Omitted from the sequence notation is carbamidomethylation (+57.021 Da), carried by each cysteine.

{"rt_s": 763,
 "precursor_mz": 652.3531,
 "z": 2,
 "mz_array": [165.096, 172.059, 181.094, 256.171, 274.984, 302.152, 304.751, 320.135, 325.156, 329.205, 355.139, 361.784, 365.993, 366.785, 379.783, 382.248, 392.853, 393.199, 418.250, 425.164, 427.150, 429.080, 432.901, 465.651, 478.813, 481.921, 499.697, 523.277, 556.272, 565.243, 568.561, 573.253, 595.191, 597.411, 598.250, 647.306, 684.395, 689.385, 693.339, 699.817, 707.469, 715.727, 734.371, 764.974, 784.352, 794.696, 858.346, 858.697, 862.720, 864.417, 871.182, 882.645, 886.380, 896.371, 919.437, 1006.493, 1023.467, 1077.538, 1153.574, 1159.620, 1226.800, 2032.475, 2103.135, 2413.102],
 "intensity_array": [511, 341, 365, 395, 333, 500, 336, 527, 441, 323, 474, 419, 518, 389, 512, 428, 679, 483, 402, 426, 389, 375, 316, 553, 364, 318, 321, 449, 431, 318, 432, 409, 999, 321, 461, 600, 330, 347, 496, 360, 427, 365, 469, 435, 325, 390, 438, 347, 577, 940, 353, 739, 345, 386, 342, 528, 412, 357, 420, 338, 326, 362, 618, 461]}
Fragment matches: y8 at 864.417, y10 at 1006.493, y11 at 1077.538
First choice: ILAAATAPEGSFR
Certainty: 90%
PTMs: none | Precursor error: -1.2 ppm | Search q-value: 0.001 | Neutral mass: 1302.692 Da

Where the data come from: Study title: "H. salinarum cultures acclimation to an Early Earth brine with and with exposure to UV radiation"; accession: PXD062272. The specimen is from Halobacterium salinarum NRC-1. Cell envelopes isolated by ultracentrifugation and sucrose gradient; proteins isolated by methanol/chloroform/water extraction, then reduced, alkylated, trypsin-digested and C18-desalted; reversed-phase UHPLC on ESI-Q-TOF (maXis II), positive mode, data-dependent MS/MS. Sample details: strain: NRC-1; material: cell envelope extract; extract: cell envelope proteins, tryptic digest. Proteins were proteolysed with trypsin. The instrument used was maXis.